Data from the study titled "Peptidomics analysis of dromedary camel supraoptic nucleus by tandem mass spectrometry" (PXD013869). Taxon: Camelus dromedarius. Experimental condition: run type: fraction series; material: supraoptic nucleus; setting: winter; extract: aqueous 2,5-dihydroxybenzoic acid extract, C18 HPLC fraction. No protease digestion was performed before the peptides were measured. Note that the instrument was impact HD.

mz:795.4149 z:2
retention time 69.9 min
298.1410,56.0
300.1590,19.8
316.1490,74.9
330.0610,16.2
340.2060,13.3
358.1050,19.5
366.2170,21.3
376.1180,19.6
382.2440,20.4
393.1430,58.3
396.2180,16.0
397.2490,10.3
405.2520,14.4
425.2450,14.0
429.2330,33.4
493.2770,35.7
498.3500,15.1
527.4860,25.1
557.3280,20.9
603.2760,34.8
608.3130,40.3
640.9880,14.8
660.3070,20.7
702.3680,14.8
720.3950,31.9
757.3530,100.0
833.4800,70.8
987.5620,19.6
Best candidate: DTVIKYLPGPLQDM, possible, 50%; alternatively DTVLKYLPGPLQDM, possible, 50%
Measured neutral mass: 1588.815 Da
Ions assigned, taking the likeliest candidate: 393.1430: y3 | 603.2760: y5 | 660.3070: y6 | 757.3530: y7 | 316.1490: b3 | 429.2330: b4 | 557.3280: b5 | 720.3950: b6 | 833.4800: b7 | 987.5620: b9 | 376.1180: y3-NH3 | 298.1410: b3-H2O | 405.2520: internal IKY | 493.2770: internal PGPLQ